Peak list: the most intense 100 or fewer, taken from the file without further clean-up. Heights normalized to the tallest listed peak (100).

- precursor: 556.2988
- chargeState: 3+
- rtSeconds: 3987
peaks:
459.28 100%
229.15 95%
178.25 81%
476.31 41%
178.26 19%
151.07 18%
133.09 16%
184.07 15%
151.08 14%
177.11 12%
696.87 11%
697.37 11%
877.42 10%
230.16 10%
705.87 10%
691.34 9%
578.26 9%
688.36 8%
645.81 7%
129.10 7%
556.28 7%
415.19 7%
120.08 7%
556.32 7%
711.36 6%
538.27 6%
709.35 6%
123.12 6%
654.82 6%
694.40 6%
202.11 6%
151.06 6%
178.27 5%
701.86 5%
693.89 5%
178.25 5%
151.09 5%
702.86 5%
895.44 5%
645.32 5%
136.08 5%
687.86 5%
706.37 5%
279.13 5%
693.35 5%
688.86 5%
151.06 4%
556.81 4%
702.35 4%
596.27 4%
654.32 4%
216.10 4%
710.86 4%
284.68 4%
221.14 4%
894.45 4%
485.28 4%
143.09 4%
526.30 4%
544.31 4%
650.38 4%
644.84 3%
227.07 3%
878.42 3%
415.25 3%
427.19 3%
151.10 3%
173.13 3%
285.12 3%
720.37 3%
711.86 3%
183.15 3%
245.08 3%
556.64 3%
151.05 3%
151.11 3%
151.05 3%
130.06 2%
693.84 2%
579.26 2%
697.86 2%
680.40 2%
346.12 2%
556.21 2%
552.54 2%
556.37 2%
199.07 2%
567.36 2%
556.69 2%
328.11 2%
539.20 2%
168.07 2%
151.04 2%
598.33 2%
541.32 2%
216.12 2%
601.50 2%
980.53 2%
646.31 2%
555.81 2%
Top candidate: EDTIHIWKTNSLPL
Estimated probability: 90%
Modified residues: none; Mass error: +1.2 ppm; Backbone bonds with an ion: 6 of 13; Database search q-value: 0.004; Protein match: Plexin-B2 (PLXNB2, O15031); Protein's organism: Homo sapiens; Measured neutral mass: 1665.875 Da; Order not shown by the fragments: E1-D2, I4-H5, K8-L12, P13-L14
Marked peaks:
m/z 229.15: y2
m/z 245.08: b2
m/z 346.12: b3
m/z 596.27: b5
m/z 709.35: b6
m/z 895.44: b7
m/z 227.07: b2-H2O
m/z 328.11: b3-H2O
m/z 578.26: b5-H2O
m/z 691.34: b6-H2O
m/z 877.42: b7-H2O
m/z 654.32: b11-H2O^2+
m/z 654.82: b11-NH3^2+
m/z 710.86: b12-H2O^2+
m/z 230.16: y2 M+1
m/z 579.26: b5-H2O M+1
m/z 711.36: b12-H2O^2+ M+1
m/z 711.86: b12-H2O^2+ M+2
m/z 878.42: b7-H2O M+1

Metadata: The biological source of the sample is Homo sapiens. Sample preparation did not include digestion with a protease. Fragmentation: HCD; instrument: Orbitrap Fusion Lumos.